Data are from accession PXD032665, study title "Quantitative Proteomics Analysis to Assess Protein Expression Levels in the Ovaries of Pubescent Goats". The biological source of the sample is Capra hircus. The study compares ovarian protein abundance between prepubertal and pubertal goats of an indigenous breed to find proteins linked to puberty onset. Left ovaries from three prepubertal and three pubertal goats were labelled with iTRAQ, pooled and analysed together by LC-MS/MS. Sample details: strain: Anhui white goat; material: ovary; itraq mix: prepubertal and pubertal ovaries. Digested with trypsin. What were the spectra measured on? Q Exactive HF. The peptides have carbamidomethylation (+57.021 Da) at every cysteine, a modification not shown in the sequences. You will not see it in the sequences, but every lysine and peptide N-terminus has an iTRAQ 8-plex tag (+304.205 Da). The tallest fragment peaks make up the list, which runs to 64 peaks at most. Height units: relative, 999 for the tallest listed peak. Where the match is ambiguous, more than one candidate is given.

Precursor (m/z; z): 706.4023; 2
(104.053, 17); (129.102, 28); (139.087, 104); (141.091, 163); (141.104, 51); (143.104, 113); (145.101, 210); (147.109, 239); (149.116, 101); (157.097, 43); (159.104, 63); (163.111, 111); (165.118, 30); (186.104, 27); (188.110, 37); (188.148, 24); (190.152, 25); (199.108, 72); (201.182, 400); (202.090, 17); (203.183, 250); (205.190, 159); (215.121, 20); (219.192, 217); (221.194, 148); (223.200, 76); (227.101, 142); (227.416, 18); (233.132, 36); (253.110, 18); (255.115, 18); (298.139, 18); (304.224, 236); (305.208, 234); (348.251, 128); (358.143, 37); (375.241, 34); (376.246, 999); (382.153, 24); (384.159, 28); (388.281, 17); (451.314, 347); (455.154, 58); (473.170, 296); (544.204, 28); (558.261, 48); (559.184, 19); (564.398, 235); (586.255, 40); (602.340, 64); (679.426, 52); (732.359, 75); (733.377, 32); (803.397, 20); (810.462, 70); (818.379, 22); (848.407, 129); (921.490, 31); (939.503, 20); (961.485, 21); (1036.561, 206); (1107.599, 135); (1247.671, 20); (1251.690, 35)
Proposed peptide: APEMDIK - near certain
PTMs: only the fixed ones; Elemental formula: C48[13C]14H106N14[15N]2O18S; Monoisotopic mass: 1410.8002 Da; Error: -7.2 ppm; Backbone bonds with an ion: 6 of 6; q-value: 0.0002; Precursor neutral mass: 1410.790 Da; Residues whose order the peaks leave open: none
Peaks accounted for:
(104.053, 17) <imm(M)>; (129.102, 28) <n/a>; (139.087, 104) <n/a>; (141.091, 163) <n/a>; (141.104, 51) <n/a>; (143.104, 113) <n/a>; (145.101, 210) <n/a>; (147.109, 239) <n/a>; (149.116, 101) <n/a>; (157.097, 43) <n/a>; (159.104, 63) <n/a>; (163.111, 111) <n/a>; (165.118, 30) <n/a>; (186.104, 27) <n/a>; (188.110, 37) <n/a>; (188.148, 24) <n/a>; (190.152, 25) <n/a>; (199.108, 72) <n/a>; (201.182, 400) <n/a>; (202.090, 17) <n/a>; (203.183, 250) <n/a>; (205.190, 159) <n/a>; (215.121, 20) <n/a>; (219.192, 217) <n/a>; (221.194, 148) <n/a>; (223.200, 76) <n/a>; (227.101, 142) <n/a>; (227.416, 18) <n/a>; (233.132, 36) <n/a>; (253.110, 18) <n/a>; (255.115, 18) <n/a>; (298.139, 18) <n/a>; (304.224, 236) <n/a>; (305.208, 234) <whole tag>; (348.251, 128) <a1>; (358.143, 37) <n/a>; (375.241, 34) <n/a>; (376.246, 999) <b1>; (382.153, 24) <n/a>; (384.159, 28) <n/a>; (388.281, 17) <n/a>; (451.314, 347) <y1>; (455.154, 58) <n/a>; (473.170, 296) <n/a>; (544.204, 28) <n/a>; (558.261, 48) <n/a>; (559.184, 19) <n/a>; (564.398, 235) <y2>; (586.255, 40) <n/a>; (602.340, 64) <b3>; (679.426, 52) <y3>; (732.359, 75) <n/a>; (733.377, 32) <b4>; (803.397, 20) <n/a>; (810.462, 70) <y4>; (818.379, 22) <n/a>; (848.407, 129) <b5>; (921.490, 31) <y5-H2O>; (939.503, 20) <y5>; (961.485, 21) <b6>; (1036.561, 206) <y6>; (1107.599, 135) <n/a>; (1247.671, 20) <n/a>; (1251.690, 35) <n/a>